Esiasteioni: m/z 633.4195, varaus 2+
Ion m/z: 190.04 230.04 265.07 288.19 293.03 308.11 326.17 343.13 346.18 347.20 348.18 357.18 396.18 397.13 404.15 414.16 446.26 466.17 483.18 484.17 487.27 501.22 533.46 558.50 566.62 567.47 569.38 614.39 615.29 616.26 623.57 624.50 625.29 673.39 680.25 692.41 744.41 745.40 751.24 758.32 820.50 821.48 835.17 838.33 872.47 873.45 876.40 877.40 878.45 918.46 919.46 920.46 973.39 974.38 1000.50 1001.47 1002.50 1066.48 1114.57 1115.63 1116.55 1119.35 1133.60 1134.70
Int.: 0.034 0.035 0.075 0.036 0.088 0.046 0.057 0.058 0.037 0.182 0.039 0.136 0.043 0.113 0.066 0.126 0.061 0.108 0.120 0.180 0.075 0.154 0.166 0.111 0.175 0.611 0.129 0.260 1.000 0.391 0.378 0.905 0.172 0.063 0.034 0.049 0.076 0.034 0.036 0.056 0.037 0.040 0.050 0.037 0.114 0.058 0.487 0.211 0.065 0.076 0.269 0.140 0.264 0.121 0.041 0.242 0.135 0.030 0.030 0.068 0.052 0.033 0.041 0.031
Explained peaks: y3 (347.20) | y4 (446.26) | y6 (673.39) | y7 (744.41) | y8 (872.47) | y9 (1001.47) | y9 2+ (501.22) | y10 (1133.60) | y10 2+ (567.47) | b2 (265.07) | b6 (692.41) | b7 (820.50) | b8 (919.46) | b10 2+ or y10-H2O 2+ (558.50) | precursor-H2O 2+ (624.50) | y7 13C (745.40) | y8 13C (873.45) | b8 13C (920.46) | y9 13C (1002.50) | y10 13C (1134.70)
Proposed sequence: K[Label:2H(4)]K[Label:2H(4)]EQAVQVPVK[Label:2H(4)] (prob. 0.99)
Modified residues: a SILAC label on K1, a SILAC label on K2 and a SILAC label on K11; Error: -0.9 ppm; Matched intensity: 37%; Backbone bonds with an ion: 8 of 10; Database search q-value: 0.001; From protein: Protein PRRC2B (PRRC2B, Q5JSZ5); Location: 1580-1590; Measured neutral mass: 1264.824 Da

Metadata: Biological source: Homo sapiens. The study searches for cellular proteins that bind the interferon-induced antiviral protein MX2 in human 293T cells. Tagged MX2, MX1, the MX2 R11-13A mutant, GFP or GFP fused to the MX2 amino-terminal domain, or empty vector were over-expressed in cells labelled by 3-plex SILAC, affinity purified, pooled and compared by binding protein ratios. Recorded for this sample: strain: 293T; material: cell lysate; extract: streptavidin affinity purification. Digestion of the proteins employed trypsin. MS instrument: LTQ Orbitrap Velos. Fragments were measured at unit resolution, so match them within 0.5 m/z.